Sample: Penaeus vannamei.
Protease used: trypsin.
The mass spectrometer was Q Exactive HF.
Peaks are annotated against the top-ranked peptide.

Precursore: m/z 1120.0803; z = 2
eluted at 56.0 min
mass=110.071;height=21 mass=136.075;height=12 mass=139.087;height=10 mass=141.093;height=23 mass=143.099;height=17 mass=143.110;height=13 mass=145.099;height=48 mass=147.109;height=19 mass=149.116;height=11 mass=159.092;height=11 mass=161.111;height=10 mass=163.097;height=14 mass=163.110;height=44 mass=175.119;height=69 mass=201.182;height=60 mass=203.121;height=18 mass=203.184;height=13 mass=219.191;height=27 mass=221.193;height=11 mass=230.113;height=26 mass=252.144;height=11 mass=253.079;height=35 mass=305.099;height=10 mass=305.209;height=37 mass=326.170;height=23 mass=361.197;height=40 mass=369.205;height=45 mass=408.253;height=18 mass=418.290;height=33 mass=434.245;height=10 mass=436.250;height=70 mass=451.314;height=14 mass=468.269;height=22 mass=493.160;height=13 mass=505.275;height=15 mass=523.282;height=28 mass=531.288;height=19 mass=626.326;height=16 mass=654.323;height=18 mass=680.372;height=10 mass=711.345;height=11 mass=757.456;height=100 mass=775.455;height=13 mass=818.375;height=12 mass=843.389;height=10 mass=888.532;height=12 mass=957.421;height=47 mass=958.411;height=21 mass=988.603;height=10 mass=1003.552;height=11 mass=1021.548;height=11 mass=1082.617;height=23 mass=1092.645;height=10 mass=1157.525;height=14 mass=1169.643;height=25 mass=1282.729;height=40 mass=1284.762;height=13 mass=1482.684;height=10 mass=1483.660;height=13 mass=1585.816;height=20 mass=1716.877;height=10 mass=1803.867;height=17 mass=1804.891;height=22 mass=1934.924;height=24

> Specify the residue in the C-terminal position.
Arginine, written R.

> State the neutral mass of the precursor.
2238.146 Da, calculated as (m/z − 1.00728) × 2.

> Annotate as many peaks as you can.
175.12 (y1 +R), 531.29 (y4 +NIE), 757.46 (y6 +LI), 1082.62 (y9 +PID), 1169.64 (y10 +S), 1282.73 (y11 +I), 1585.82 (y14 +GMD), 1716.88 (y15 +M), 1803.87 (y16 +S), 436.25 (b1 +[iTRAQ8plex]-M), 523.28 (b2 +S), 654.32 (b3 +M), 711.35 (b4 +G), 957.42 (b6 +MD), 1157.53 (b8 +IS), 1482.68 (b11 +PID), 505.28 (b2-H2O), 1804.89 (b14-H2O), 408.25 (a1), 626.33 (a3), 326.17 (int. PID), 305.21 (cleaved tag)

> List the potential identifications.
[iTRAQ8plex]-MSMGMDISPIDLINIER, near certain, 99%

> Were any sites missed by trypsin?
Zero missed sites.